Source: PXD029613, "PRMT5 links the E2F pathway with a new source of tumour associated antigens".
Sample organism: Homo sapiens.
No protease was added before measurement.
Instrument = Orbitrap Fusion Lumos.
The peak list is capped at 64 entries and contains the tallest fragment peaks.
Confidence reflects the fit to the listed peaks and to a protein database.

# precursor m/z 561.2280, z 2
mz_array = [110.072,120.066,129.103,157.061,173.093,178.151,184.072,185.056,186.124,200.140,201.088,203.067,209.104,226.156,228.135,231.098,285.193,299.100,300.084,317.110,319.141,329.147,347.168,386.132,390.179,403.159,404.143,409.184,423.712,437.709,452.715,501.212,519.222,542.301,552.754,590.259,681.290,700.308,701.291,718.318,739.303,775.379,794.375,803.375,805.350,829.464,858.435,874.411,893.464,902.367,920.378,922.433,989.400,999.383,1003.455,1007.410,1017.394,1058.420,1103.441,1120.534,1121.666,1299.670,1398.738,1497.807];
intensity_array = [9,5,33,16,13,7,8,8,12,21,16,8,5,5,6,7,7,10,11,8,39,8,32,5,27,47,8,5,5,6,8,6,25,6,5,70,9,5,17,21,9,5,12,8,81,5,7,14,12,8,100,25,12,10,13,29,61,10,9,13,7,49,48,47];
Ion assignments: 319.14 -> y2 +HY, 390.18 -> y3 +A, 519.22 -> y4 +E, 590.26 -> y5 +A, 718.32 -> y6 +Q, 805.35 -> y7 +S, 920.38 -> y8 +D, 1007.41 -> y9 +S, 317.11 -> b3 +NSD, 404.14 -> b4 +S, 501.21 -> y4-H2O, 700.31 -> y6-H2O, 701.29 -> y6-NH3, 902.37 -> y8-H2O, 989.40 -> y9-H2O, 184.07 -> b2-H2O, 185.06 -> b2-NH3, 299.10 -> b3-H2O, 300.08 -> b3-NH3, 386.13 -> b4-H2O, 173.09 -> internal AE-CO, 201.09 -> internal AE, 203.07 -> internal SD, 209.10 -> internal AH, 329.15 -> internal QAE, 409.18 -> internal AEAH, 110.07 -> Imm-H
Possible peptides:
1. NSDSQAEAHY, very high, 99%
Modifications: none
Mass error: -0.6 ppm
Intensity explained: 48%
Bond coverage: 8 of 9
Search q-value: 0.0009
Protein: Zinc finger protein 385B (ZNF385B, Q569K4)
Protein's organism: Homo sapiens
Neutral mass: 1120.441 Da
Order not shown by the fragments: H9-Y10